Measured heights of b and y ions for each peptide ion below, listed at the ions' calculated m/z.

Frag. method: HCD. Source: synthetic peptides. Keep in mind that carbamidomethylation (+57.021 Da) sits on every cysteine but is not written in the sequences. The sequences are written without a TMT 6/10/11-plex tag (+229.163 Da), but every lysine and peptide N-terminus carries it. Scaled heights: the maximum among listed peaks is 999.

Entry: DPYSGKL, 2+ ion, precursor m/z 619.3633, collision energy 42
345.1971	999	b1
442.2499	60	b2
447.2683	10	y6^2+
489.3598	60	y2
546.3813	120	y3
553.8160	10	b6^2+
605.3132	70	b3
633.4133	200	y4
692.3453	50	b4
749.3668	40	b5
796.4766	70	y5
893.5294	440	y6

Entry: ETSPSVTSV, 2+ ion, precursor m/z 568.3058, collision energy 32
118.0863	110	y1
205.1183	729	y2
306.1660	230	y3
359.2128	50	b1
460.2605	70	b2
492.2664	30	y5
547.2925	509	b3
589.3192	20	y6
644.3453	10	b4
731.3773	999	b5
830.4457	909	b6
931.4934	360	b7
1018.5255	30	b8

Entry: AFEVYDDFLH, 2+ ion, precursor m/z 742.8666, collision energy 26
156.0768	999	y1
269.1608	180	y2
301.2073	40	b1
416.2292	100	y3
448.2757	40	b2
531.2562	100	y4
577.3184	90	b3
676.3867	260	b4
839.4501	70	b5
954.4770	210	b6
1069.5039	639	b7
1184.5259	30	y9
1216.5724	639	b8
1329.6565	859	b9

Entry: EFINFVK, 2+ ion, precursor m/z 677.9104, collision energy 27
359.2128	999	b1
376.2757	999	y1
475.3441	500	y2
506.2812	749	b2
619.3653	749	b3
622.4125	500	y3
733.4082	500	b4
736.4555	999	y4
849.5396	500	y5
880.4766	500	b5
979.5450	500	b6
996.6080	500	y6

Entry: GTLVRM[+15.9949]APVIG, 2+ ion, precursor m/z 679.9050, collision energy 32
189.1234	276	y2
287.1917	118	b1
288.1918	26	y3
378.7501	289	b5^2+
385.2445	276	y4
388.2393	105	b2
452.2678	145	b6^2+
456.2816	92	y5
487.7864	197	b7^2+
501.3234	184	b3
536.3127	184	b8^2+
536.8128	53	y10^2+
585.8469	920	b9^2+
600.3918	276	b4
642.3890	999	b10^2+
756.4929	53	b5
759.4182	26	y7
858.4866	26	y8
971.5707	39	y9
974.5654	53	b7
1072.6183	26	y10
1170.6866	79	b9

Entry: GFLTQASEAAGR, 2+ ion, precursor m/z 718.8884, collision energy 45
175.1190	689	y1
232.1404	180	y2
287.1917	829	b1
303.1775	140	y3
331.1668	20	y7^2+
374.2146	619	y4
434.2601	999	b2
503.2572	70	y5
547.3442	749	b3
590.2892	120	y6
648.3918	410	b4
661.3264	130	y7
776.4504	320	b5
789.3849	70	y8
847.4875	120	b6
890.4326	90	y9
934.5195	70	b7
1003.5167	50	y10
1063.5621	40	b8
1134.5992	20	b9
1150.5851	20	y11

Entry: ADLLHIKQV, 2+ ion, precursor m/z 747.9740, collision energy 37
301.2073	210	b1
416.2343	999	b2
427.2765	60	y5^2+
529.3184	569	b3
603.4027	659	y3
625.4053	629	b7^2+
642.4024	699	b4
689.4346	350	b8^2+
716.4868	450	y4
779.4613	749	b5
853.5457	579	y5
892.5453	360	b6
966.6298	140	y6
1079.7139	170	y7
1194.7407	80	y8

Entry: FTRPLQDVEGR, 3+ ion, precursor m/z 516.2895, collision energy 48
175.1190	470	y1
181.0951	10	y3^2+
232.1404	999	y2
317.6974	60	b3^2+
361.1830	140	y3
366.2237	20	b4^2+
377.2386	490	b1
422.7657	60	b5^2+
457.2405	20	y8^2+
460.2514	589	y4
478.2863	250	b2
486.7950	90	b6^2+
535.2911	20	y9^2+
544.3085	500	b7^2+
575.2784	180	y5
585.8149	10	y10^2+
593.8427	20	b8^2+
703.3369	120	y6
816.4210	90	y7
913.4738	230	y8
1087.6097	20	b7

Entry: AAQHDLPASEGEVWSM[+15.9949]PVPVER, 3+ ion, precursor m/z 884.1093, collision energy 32
175.1190	120	y1
301.2073	30	b1
304.1616	30	y2
319.1846	80	b4^2+
372.2444	40	b2
376.6981	999	b5^2+
403.2299	10	y3
422.2233	20	y7^2+
433.2401	500	b6^2+
481.7665	170	b7^2+
500.2827	579	y4
517.2850	190	b8^2+
558.7789	10	y9^2+
560.8011	70	b9^2+
599.3511	20	y5
625.3223	120	b10^2+
637.3619	90	b4
653.8331	210	b11^2+
696.4039	629	y6
718.3544	729	b12^2+
752.3889	639	b5
767.8886	290	b13^2+
843.4393	110	y7
860.9282	30	b14^2+
865.4730	679	b6
893.4274	40	y16^2+
904.4443	70	b15^2+
930.4713	250	y8
962.5257	20	b7
977.9620	10	b16^2+
1033.5629	50	b8
1116.5507	210	y9
1120.5948	20	b9
1215.6190	60	y10
1249.6375	70	b10
1306.6589	20	b11
1344.6616	20	y11
1401.6831	50	y12
1435.7015	70	b12
1530.7257	10	y13
1534.7699	50	b13
1617.7577	30	y14
1688.7948	10	y15
1785.8477	30	y16